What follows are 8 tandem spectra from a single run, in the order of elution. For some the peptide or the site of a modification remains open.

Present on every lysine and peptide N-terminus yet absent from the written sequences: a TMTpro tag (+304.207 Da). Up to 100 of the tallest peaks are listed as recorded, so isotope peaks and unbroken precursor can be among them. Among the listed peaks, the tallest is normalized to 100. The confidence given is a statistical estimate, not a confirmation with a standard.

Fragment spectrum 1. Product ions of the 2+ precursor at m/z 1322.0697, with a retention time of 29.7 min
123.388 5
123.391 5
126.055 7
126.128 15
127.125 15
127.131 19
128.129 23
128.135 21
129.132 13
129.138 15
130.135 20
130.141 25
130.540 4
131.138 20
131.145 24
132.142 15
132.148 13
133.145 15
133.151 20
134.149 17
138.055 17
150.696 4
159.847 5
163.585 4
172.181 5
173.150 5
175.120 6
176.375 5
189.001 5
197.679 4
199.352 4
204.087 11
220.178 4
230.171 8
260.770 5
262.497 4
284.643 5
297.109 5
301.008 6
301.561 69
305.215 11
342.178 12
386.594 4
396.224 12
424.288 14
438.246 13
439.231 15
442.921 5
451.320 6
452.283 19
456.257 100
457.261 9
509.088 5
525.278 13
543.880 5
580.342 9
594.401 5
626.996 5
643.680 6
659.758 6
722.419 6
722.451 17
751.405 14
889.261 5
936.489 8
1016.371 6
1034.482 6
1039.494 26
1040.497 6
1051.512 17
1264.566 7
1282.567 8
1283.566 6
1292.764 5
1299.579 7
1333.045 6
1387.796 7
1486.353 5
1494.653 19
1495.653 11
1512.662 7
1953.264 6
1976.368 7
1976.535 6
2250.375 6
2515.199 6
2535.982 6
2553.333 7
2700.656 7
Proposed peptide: FQGNANDPDQN(deam)GNNT(ph)QSPPSR
Probability correct: 0.85
Next best: none
Backbone bonds with an ion: 7 of 20
Measured neutral mass: 2642.125 Da
Order not fixed by the main ion series: G3-N4, A5-N6, P8-S17, P18-S20
Marked peaks: 126.128 reporter; 127.125 reporter; 127.131 reporter; 128.129 reporter; 128.135 reporter; 129.132 reporter; 129.138 reporter; 130.135 reporter; 130.141 reporter; 131.138 reporter; 131.145 reporter; 132.142 reporter; 132.148 reporter; 133.145 reporter; 133.151 reporter; 134.149 reporter; 175.120 y1; 305.215 tag ion; 342.178 y3-NH3; 424.288 a1; 438.246 y4-H2O; 439.231 y4-NH3; 452.283 b1; 456.257 y4; 457.261 y4 isotope; 525.278 y5-H2O; 580.342 b2; 751.405 b4; 936.489 b6; 1034.482 b7-NH3; 1039.494 y10-H3PO4; 1040.497 y10-H3PO4 isotope; 1051.512 b7; 1282.567 y12-H3PO4; 1283.566 y12-H3PO4 isotope; 1494.653 y14-H3PO4; 1495.653 y14-H3PO4 isotope

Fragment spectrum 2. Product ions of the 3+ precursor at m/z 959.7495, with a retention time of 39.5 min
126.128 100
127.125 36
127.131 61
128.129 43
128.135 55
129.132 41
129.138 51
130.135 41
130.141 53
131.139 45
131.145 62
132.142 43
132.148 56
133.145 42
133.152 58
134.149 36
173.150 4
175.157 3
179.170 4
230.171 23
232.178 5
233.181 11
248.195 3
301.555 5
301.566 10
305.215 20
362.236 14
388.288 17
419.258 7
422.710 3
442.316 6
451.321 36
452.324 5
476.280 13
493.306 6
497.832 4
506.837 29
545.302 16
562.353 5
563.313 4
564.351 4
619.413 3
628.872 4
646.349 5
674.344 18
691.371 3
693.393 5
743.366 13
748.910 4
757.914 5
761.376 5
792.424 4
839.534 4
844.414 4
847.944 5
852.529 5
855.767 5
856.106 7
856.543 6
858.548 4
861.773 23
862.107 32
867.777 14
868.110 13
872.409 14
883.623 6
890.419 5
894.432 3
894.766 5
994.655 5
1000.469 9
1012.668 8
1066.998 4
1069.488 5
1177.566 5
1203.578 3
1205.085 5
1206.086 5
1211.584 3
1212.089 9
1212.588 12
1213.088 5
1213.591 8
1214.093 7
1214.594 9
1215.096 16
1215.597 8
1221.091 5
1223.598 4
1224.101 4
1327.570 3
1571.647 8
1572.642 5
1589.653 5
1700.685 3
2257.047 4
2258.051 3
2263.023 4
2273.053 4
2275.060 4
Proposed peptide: not identified
Measured neutral mass: 2876.227 Da

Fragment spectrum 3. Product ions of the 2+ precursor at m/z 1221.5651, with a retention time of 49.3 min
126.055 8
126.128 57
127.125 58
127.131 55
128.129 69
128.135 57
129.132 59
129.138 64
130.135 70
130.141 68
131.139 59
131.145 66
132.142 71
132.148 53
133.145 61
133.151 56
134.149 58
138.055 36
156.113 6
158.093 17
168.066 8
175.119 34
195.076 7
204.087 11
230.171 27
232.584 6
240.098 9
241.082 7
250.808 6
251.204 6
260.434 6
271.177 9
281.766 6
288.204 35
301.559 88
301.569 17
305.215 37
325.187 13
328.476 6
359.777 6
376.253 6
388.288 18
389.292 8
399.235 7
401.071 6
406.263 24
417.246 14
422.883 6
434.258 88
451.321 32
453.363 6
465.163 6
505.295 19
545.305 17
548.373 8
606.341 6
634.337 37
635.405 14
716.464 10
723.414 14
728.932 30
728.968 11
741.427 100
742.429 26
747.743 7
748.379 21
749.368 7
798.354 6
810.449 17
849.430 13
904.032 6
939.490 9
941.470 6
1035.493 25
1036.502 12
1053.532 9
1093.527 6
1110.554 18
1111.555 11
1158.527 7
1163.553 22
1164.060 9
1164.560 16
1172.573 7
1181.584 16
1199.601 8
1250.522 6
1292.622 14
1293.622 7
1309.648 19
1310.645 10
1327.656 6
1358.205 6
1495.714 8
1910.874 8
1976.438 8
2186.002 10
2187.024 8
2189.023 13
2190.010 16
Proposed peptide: EAENTANQAGNES(ph)PVQELR with an M+1 precursor
Probability correct: 0.98
Next best: none
Backbone bonds with an ion: 10 of 18
Measured neutral mass: 2441.116 Da (M+1 peak)
Order not fixed by the main ion series: A6-S13, P14-V15
Marked peaks: 126.128 reporter; 127.125 reporter; 127.131 reporter; 128.129 reporter; 128.135 reporter; 129.132 reporter; 129.138 reporter; 130.135 reporter; 130.141 reporter; 131.139 reporter; 131.145 reporter; 132.142 reporter; 132.148 reporter; 133.145 reporter; 133.151 reporter; 134.149 reporter; 158.093 y1-NH3; 175.119 y1; 271.177 y2-NH3; 288.204 y2; 305.215 tag ion; 325.187 int. PVQ; 399.235 y3-H2O; 406.263 a1; 417.246 y3; 434.258 b1; 505.295 b2; 545.305 y4; 606.341 a3; 634.337 b3; 723.414 y6-H2O; 741.427 y6; 742.429 y6 isotope; 748.379 b4; 810.449 y7-H3PO4; 849.430 b5; 939.490 y8-H3PO4; 1053.532 y9-H3PO4; 1110.554 y10-H3PO4; 1111.555 y10-H3PO4 isotope; 1181.584 y11-H3PO4; 1309.648 y12-H3PO4; 1310.645 y12-H3PO4 isotope

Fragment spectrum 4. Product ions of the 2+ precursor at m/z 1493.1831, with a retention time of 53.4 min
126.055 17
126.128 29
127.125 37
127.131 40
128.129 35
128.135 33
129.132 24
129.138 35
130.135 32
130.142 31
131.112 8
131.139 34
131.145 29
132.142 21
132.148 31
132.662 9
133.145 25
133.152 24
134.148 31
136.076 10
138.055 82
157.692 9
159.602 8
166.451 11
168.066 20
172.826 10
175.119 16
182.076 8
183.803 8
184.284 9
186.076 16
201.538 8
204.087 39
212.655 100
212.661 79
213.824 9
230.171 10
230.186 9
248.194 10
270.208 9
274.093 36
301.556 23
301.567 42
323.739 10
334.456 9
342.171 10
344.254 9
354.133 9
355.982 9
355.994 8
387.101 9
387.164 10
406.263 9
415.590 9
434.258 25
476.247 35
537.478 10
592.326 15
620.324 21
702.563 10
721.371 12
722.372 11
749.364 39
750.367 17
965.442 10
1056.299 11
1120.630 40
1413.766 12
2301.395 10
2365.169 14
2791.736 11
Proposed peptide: EGEEPT(ph)VYSDDEEPKDETAR with an M+1 precursor
Probability correct: 0.65
Next best: EGEEPTVYS(ph)DDEEPKDETAR with an M+1 precursor (prob. 0.15); EGEEPTVY(ph)SDDEEPKDETAR with an M+1 precursor (prob. 0.10)
The site of the modification is ambiguous.
Measured neutral mass: 2984.352 Da (M+1 peak)
Marked peaks for the first candidate: 126.128 reporter; 127.125 reporter; 127.131 reporter; 128.129 reporter; 128.135 reporter; 129.132 reporter; 129.138 reporter; 130.135 reporter; 130.142 reporter; 131.139 reporter; 131.145 reporter; 132.142 reporter; 132.148 reporter; 133.145 reporter; 133.152 reporter; 134.148 reporter; 136.076 immonium Y; 175.119 y1; 406.263 a1; 434.258 b1; 476.247 y4; 592.326 a3; 620.324 b3; 721.371 a4; 722.372 a4 isotope; 749.364 b4; 750.367 b4 isotope; 1120.630 y7

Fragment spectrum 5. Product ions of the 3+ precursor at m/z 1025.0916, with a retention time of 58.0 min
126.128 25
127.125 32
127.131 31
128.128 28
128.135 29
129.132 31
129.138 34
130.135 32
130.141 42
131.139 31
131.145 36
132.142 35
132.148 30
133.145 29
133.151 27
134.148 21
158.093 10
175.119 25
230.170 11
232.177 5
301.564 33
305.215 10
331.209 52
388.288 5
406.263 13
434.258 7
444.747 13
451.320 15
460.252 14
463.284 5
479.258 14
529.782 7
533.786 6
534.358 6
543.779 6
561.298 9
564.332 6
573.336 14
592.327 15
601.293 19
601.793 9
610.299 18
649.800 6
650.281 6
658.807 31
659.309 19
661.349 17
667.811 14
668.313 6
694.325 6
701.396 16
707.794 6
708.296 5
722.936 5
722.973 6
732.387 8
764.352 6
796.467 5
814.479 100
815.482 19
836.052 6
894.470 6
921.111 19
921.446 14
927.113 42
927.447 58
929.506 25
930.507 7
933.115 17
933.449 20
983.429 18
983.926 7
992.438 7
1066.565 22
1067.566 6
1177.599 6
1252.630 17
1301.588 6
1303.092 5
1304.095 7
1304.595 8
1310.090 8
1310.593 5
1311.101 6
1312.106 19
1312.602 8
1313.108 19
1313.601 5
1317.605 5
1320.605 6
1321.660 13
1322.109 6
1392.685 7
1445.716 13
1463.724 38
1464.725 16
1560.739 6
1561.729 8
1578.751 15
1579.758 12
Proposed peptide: TGES(ph)ARS(ph)EDDAAS(ph)GEHDIQIEGVR
Probability correct: 0.80
Next best: none
Measured neutral mass: 3072.253 Da
Marked peaks: 126.128 reporter; 127.125 reporter; 127.131 reporter; 128.128 reporter; 128.135 reporter; 129.132 reporter; 129.138 reporter; 130.135 reporter; 130.141 reporter; 131.139 reporter; 131.145 reporter; 132.142 reporter; 132.148 reporter; 133.145 reporter; 133.151 reporter; 134.148 reporter; 158.093 y1-NH3; 175.119 y1; 305.215 tag ion; 331.209 y3; 406.263 b1; 444.747 b6-H3PO4++; 460.252 y4; 463.284 b2; 533.786 y9++; 564.332 a3; 573.336 y5; 592.327 b3; 650.281 b9-H3PO4++; 661.349 b4-H3PO4; 701.396 y6; 707.794 b10-H3PO4++; 708.296 b10-H3PO4++ isotope; 732.387 b5-H3PO4; 796.467 y7-H2O; 814.479 y7; 815.482 y7 isotope; 929.506 y8; 930.507 y8 isotope; 992.438 precursor-H3PO4+++; 1066.565 y9; 1067.566 y9 isotope; 1177.599 y10-H2O; 1252.630 y11; 1321.660 y12-H3PO4; 1392.685 y13-H3PO4; 1463.724 y14-H3PO4; 1464.725 y14-H3PO4 isotope; 1578.751 y15-H3PO4; 1579.758 y15-H3PO4 isotope

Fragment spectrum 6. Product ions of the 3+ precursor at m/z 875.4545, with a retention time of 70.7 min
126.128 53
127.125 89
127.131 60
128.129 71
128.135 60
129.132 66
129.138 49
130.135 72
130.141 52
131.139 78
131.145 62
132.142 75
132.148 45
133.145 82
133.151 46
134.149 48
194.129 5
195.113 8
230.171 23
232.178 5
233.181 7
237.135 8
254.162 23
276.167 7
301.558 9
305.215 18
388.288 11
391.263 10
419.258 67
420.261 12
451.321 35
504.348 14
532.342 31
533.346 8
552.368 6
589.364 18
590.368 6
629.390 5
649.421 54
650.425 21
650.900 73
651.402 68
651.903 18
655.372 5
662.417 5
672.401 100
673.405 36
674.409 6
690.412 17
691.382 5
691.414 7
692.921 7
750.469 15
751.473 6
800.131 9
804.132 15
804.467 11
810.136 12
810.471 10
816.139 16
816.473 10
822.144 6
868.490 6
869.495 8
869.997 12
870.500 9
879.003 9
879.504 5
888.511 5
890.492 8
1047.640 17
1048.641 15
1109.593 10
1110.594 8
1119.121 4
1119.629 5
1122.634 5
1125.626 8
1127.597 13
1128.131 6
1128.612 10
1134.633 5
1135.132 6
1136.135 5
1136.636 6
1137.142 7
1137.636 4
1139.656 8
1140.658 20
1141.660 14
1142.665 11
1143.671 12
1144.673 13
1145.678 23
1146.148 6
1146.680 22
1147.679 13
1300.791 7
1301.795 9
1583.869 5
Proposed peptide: NLGTPTS(ph)ST(ph)PRPSITPTK with an M+1 precursor
Probability correct: 0.55
Next best: NLGTPTSS(ph)T(ph)PRPSITPTK with an M+1 precursor (prob. 0.25); NLGTPTS(ph)S(ph)TPRPSITPTK with an M+1 precursor (prob. 0.05); NLGT(ph)PTSST(ph)PRPSITPTK with an M+1 precursor (prob. 0.05)
The site of the modification is ambiguous.
Measured neutral mass: 2623.342 Da (M+1 peak)
Marked peaks for the first candidate: 126.128 reporter; 127.125 reporter; 127.131 reporter; 128.129 reporter; 128.135 reporter; 129.132 reporter; 129.138 reporter; 130.135 reporter; 130.141 reporter; 131.139 reporter; 131.145 reporter; 132.142 reporter; 132.148 reporter; 133.145 reporter; 133.151 reporter; 134.149 reporter; 254.162 int. PR; 305.215 tag ion; 391.263 a1; 419.258 b1; 420.261 b1 isotope; 451.321 y1; 504.348 a2; 532.342 b2; 533.346 b2 isotope; 552.368 y2; 589.364 b3; 590.368 b3 isotope; 649.421 y3; 650.425 y3 isotope; 650.900 y9++; 651.402 y9++ isotope; 651.903 y9++ 2nd isotope; 662.417 a4; 672.401 b4-H2O; 673.405 b4-H2O isotope; 674.409 b4-H2O 2nd isotope; 690.412 b4; 691.414 b4 isotope; 750.469 y4; 751.473 y4 isotope; 888.511 b6; 1047.640 y7; 1048.641 y7 isotope; 1300.791 y9; 1301.795 y9 isotope

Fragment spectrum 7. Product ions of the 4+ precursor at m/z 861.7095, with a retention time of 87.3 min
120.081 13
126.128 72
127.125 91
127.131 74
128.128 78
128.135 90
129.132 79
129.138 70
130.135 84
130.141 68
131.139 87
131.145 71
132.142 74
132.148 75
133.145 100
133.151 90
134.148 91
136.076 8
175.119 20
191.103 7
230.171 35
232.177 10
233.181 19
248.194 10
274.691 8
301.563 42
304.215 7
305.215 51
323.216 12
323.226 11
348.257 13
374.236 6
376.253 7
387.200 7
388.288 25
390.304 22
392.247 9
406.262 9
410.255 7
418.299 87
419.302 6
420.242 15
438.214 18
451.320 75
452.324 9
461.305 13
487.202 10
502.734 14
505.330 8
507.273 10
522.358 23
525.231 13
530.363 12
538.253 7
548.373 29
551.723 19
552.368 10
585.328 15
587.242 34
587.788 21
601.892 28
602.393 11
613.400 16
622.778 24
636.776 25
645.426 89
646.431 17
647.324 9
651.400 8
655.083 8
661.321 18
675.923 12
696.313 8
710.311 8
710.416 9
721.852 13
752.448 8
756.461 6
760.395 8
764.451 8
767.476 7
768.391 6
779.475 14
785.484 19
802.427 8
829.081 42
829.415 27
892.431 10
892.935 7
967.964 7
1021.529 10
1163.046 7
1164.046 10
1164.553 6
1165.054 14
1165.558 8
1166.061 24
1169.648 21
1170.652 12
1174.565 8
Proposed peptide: IPAKTT(ph)PS(ph)PKT(ph)PPGSGEPPK
Probability correct: 0.85
Next best: IPAKT(ph)TPS(ph)PKT(ph)PPGSGEPPK (prob. 0.05)
The site of the modification is ambiguous.
Backbone bonds with an ion: 6 of 19
Measured neutral mass: 3442.809 Da
Order not fixed by the main ion series: P2-T5, T6-T11, P12-E17
Marked peaks for the first candidate: 126.128 reporter; 127.125 reporter; 127.131 reporter; 128.128 reporter; 128.135 reporter; 129.132 reporter; 129.138 reporter; 130.135 reporter; 130.141 reporter; 131.139 reporter; 131.145 reporter; 132.142 reporter; 132.148 reporter; 133.145 reporter; 133.151 reporter; 134.148 reporter; 274.691 y2++; 305.215 tag ion; 323.216 y3++; 390.304 a1; 418.299 b1; 419.302 b1 isotope; 451.320 y1; 452.324 y1 isotope; 525.231 int. PPGSGE; 530.363 y2-H2O; 548.373 y2; 585.328 y9++; 601.892 b6-H3PO4++; 602.393 b6-H3PO4++ isotope; 645.426 y3; 646.431 y3 isotope; 756.461 y4-H2O; 1163.046 y15++; 1169.648 y9; 1170.652 y9 isotope

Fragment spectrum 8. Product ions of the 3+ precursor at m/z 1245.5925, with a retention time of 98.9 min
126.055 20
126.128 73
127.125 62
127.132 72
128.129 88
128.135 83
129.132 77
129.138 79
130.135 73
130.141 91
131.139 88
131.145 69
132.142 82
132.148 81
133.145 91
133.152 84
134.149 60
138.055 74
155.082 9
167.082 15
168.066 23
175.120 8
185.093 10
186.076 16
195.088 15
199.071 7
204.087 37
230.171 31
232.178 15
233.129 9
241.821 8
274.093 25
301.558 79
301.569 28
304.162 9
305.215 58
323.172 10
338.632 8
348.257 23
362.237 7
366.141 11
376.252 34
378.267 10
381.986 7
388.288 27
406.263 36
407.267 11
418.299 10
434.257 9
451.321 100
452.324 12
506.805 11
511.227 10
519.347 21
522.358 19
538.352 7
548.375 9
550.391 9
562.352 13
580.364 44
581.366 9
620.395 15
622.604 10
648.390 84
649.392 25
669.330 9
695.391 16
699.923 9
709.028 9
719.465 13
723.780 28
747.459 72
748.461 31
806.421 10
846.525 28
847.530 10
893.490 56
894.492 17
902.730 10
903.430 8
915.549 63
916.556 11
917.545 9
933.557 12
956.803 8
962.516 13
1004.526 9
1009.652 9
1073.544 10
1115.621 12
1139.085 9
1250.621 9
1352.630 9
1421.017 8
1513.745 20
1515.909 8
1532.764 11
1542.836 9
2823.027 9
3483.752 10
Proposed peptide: TLEVVS(ph)PSQSVTGSAGHTPYYQS(ph)PTDEK with an M+1 precursor
Probability correct: 0.45
Next best: TLEVVSPSQSVTGSAGHT(ph)PYYQS(ph)PTDEK with an M+1 precursor (prob. 0.20); TLEVVSPS(ph)QSVTGSAGHTPYYQS(ph)PTDEK with an M+1 precursor (prob. 0.10); TLEVVSPSQS(ph)VTGSAGHTPYYQS(ph)PTDEK with an M+1 precursor (prob. 0.05)
The site of the modification is ambiguous.
Measured neutral mass: 3733.756 Da (M+1 peak)
Marked peaks for the first candidate: 126.128 reporter; 127.125 reporter; 127.132 reporter; 128.129 reporter; 128.135 reporter; 129.132 reporter; 129.138 reporter; 130.135 reporter; 130.141 reporter; 131.139 reporter; 131.145 reporter; 132.142 reporter; 132.148 reporter; 133.145 reporter; 133.152 reporter; 134.149 reporter; 305.215 tag ion; 366.141 int. VVS(ph); 378.267 a1; 406.263 b1; 407.267 b1 isotope; 451.321 y1; 452.324 y1 isotope; 519.347 b2; 562.352 y2-H2O; 580.364 y2; 581.366 y2 isotope; 620.395 a3; 648.390 b3; 649.392 b3 isotope; 695.391 y3; 719.465 a4; 747.459 b4; 748.461 b4 isotope; 846.525 b5; 847.530 b5 isotope; 893.490 y5; 894.492 y5 isotope; 915.549 b6-H3PO4; 916.556 b6-H3PO4 isotope; 962.516 y6-H3PO4; 1513.745 y10-H3PO4

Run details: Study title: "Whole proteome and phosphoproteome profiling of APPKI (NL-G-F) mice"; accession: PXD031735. The sample under study is from Mus musculus. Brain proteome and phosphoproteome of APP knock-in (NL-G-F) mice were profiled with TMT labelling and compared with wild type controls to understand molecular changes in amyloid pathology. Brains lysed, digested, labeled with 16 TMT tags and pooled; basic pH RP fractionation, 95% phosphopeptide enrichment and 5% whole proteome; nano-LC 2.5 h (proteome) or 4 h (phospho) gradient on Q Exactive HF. The sample: material: brain. Protease: trypsin. Instrument and fragmentation method: Q Exactive HF, HCD.